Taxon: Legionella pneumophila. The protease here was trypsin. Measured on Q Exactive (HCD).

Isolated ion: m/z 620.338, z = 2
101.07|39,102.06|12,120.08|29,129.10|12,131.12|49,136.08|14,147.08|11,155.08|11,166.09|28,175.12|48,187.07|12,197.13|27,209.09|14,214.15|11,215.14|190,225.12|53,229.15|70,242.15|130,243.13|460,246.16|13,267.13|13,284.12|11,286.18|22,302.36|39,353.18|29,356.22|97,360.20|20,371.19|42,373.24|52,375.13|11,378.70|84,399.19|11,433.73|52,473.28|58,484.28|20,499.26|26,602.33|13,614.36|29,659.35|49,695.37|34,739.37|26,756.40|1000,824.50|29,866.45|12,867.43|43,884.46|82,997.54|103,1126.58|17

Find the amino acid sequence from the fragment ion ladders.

Neutral precursor mass: 1238.661 Da, from m/z 620.338 at charge 2+.

We read the y series from the C-terminus, starting from water plus a proton (19.018):
y1 175.12: +156.10 = R
y2 246.16: +71.04 = A
y3 360.20: +114.04 = N
y4 473.28: +113.08 = L/I
y5 602.33: +129.05 = E
y6 659.35: +57.02 = G
y7 756.40: +97.05 = P
y8 884.46: +128.06 = Q
y9 997.54: +113.08 = L/I
y10 1126.58: +129.04 = E
From the last y ion to the intact peptide (MH+): 113.09 = L/I

b series, N-terminal end first, starting from the mass of a proton (1.007):
b2 243.13: +242.12 = a gap (could be E + L/I, or K + N, in either order)
b3 356.22: +113.09 = L/I
b4 484.28: +128.06 = Q

Peptide match IELQPGELNAR; calc. mass 1238.662 Da. The masses do not tell L from I, so that choice is not read from the ladders.

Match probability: 0.99
Marked peaks:
175.12 y1
246.16 y2
360.20 y3
473.28 y4
602.33 y5
659.35 y6
756.40 y7
378.70 y7++
884.46 y8
997.54 y9
1126.58 y10
243.13 b2
356.22 b3
484.28 b4
739.37 y7-NH3
866.45 y8-H2O
867.43 y8-NH3
433.73 y8-H2O++
225.12 b2-H2O
215.14 a2
155.08 internal PG
187.07 internal GE
214.15 internal LQ-CO
242.15 internal LQ
284.12 internal PGE
353.18 internal ELQ-H2O
371.19 internal ELQ
101.07 immonium Q
102.06 immonium E